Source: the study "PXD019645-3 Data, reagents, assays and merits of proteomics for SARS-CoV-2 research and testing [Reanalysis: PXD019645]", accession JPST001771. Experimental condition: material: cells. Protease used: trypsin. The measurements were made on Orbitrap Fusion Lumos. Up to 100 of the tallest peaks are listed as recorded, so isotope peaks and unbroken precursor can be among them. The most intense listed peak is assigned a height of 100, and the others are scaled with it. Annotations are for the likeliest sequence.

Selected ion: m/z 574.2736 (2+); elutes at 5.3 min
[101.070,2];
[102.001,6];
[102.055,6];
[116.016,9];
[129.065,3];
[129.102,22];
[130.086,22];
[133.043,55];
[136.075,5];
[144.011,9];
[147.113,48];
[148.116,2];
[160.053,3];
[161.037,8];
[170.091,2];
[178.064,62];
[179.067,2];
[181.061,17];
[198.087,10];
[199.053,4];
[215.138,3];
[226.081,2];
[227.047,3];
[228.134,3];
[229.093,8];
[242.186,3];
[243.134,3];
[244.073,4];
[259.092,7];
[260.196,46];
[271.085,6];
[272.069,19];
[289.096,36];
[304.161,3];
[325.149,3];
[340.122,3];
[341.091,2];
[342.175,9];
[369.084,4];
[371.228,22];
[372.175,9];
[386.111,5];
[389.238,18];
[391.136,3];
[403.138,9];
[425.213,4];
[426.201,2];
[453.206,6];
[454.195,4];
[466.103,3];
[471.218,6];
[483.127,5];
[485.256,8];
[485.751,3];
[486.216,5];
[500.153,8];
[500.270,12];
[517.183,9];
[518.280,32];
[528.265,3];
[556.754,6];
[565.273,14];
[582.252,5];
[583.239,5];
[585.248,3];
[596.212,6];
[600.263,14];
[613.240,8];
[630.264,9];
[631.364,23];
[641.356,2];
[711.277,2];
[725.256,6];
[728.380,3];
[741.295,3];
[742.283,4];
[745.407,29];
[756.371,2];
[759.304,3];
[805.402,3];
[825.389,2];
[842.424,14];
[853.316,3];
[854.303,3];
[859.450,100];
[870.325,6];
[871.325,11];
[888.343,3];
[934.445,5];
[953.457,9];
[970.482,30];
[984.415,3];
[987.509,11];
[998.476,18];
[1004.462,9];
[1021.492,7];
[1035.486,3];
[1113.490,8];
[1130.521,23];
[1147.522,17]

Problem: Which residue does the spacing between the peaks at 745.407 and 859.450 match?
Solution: They sit 114.043 apart, and that matches asparagine (N) (residue mass 114.043).

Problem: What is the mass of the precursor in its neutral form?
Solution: The m/z less the proton mass (1.00728), all multiplied by 2, is 1146.533 Da.

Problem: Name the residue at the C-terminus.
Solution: That is lysine (K).

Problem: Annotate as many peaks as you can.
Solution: 147.113 y1, 260.196 y2, 389.238 y3, 518.280 y4, 631.364 y5, 745.407 y6, 859.450 y7, 987.509 y8, 289.096 b2, 403.138 b3, 517.183 b4, 630.264 b5, 759.304 b6, 888.343 b7, 129.102 y1-H2O, 130.086 y1-NH3, 242.186 y2-H2O, 371.228 y3-H2O, 500.270 y4-H2O, 728.380 y6-NH3, 842.424 y7-NH3, 970.482 y8-NH3, 485.256 y8-H2O^2, 271.085 b2-H2O, 272.069 b2-NH3, 386.111 b3-NH3, 500.153 b4-NH3, 613.240 b5-NH3, 741.295 b6-H2O, 742.283 b6-NH3, 871.325 b7-NH3, 984.415 b8-NH3, 133.043 a1, 565.273 prec-H2O^2, 215.138 internal-LE-CO, 228.134 internal-NL, 229.093 internal-NN, 243.134 internal-LE, 259.092 internal-EE, 342.175 internal-NNL, 372.175 internal-LEE, 471.218 internal-NNLE, 486.216 internal-NLEE, 101.070 Imm-Q, 102.055 Imm-E, 148.116 y1 iso1

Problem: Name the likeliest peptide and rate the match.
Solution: C(cam)QNNLEEIK [confident, 99%]

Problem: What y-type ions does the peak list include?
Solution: y1, y2, y3, y4, y5, y6, y7 and y8.

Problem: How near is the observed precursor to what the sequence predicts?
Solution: We calculate m/z 574.2742, so the error is -1.1 ppm.

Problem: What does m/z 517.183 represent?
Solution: The ion observed at m/z 517.183 is b4. It represents the first 4 residues (CQNN), charge 1+.